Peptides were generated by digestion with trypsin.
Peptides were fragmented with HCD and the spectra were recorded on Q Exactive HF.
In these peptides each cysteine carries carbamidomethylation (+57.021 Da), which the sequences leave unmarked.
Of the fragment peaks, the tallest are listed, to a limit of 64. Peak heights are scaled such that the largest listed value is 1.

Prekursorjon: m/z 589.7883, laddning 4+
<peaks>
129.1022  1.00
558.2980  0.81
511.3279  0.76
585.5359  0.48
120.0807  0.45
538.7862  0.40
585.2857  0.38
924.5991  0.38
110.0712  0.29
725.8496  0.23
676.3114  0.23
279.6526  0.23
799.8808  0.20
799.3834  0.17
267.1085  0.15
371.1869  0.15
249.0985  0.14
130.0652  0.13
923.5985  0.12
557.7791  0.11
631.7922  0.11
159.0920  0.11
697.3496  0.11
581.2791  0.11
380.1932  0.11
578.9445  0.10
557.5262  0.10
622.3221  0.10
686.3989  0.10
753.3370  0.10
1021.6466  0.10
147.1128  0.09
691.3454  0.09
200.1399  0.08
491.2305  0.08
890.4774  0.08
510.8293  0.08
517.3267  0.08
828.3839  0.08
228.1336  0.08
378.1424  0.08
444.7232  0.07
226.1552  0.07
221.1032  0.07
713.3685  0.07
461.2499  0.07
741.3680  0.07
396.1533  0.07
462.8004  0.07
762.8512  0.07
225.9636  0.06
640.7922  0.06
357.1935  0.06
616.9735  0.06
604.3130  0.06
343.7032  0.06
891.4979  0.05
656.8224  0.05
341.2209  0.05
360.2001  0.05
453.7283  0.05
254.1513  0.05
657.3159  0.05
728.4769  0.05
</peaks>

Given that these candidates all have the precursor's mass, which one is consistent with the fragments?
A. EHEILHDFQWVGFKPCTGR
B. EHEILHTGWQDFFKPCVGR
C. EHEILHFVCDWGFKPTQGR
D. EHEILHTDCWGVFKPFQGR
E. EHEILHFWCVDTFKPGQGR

Pick C, EHEILHFVCDWGFKPTQGR. Matched b and y ions: 8 for A, 8 for B, 19 for C, 10 for D and 12 for E.

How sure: near certain
Peak assignments: 110.0712 [imm H], 120.0807 [imm F], 159.0920 [imm W], 226.1552 [int KP], 249.0985 [b2-H2O+], 267.1085 [b2+], 279.6526 [y5++], 343.7032 [y6++], 360.2001 [y3+], 371.1869 [b6-H2O++], 378.1424 [b3-H2O+], 380.1932 [b6++], 396.1533 [b3+], 444.7232 [b7-H2O++], 453.7283 [b7++], 461.2499 [y4+], 491.2305 [b4-H2O+], 538.7862 [y9++], 557.5262 [y18++++], 557.7791 [y18++++ iso1], 558.2980 [y5+], 578.9445 [y14+++], 585.2857 [prec-H2O++++], 585.5359 [prec-NH3++++], 604.3130 [b5-H2O+], 622.3221 [b5+], 631.7922 [b10-H2O++], 640.7922 [b10++], 676.3114 [y11++], 686.3989 [y6+], 697.3496 [y17+++], 725.8496 [y12++], 741.3680 [b6-H2O+], 753.3370 [b12-H2O++], 799.3834 [y13++], 799.8808 [y13++ iso1], 890.4774 [y8+]